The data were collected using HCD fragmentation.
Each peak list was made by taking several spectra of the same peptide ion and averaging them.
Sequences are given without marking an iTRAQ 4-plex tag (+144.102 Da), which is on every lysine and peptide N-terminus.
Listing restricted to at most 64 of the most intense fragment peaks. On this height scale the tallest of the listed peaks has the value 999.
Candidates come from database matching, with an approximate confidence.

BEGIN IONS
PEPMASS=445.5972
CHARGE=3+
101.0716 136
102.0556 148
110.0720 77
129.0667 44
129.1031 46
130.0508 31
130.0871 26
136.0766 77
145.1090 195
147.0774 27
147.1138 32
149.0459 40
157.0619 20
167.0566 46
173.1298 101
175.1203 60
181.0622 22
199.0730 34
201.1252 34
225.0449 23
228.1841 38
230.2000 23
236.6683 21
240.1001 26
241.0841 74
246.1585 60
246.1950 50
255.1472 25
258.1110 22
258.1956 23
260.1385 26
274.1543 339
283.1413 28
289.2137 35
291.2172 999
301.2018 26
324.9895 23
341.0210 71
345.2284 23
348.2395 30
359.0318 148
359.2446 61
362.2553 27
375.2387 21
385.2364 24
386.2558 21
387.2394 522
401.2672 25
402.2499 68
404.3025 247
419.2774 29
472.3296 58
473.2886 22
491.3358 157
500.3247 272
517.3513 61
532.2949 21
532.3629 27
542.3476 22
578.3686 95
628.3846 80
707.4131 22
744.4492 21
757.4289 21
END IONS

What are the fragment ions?
y1 (291.2172); b2 (387.2394); b1 (274.1543); b3 (500.3247); y2 (404.3025); tag ion (145.1090); y3 (491.3358); immonium E (102.0556); immonium Q (101.0716); int. SI-CO (173.1298); y4 (578.3686); b4 (628.3846); a2 (359.2446); a1 (246.1585); a3 (472.3296); int. SI (201.1252); int. QE-H2O (240.1001); int. QE (258.1110); y5 (707.4131); b5 (757.4289)

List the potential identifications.
EIIQESSIK
Assignment confidence: very strong, 99%

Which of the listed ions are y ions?
y1, y2, y3, y4 and y5.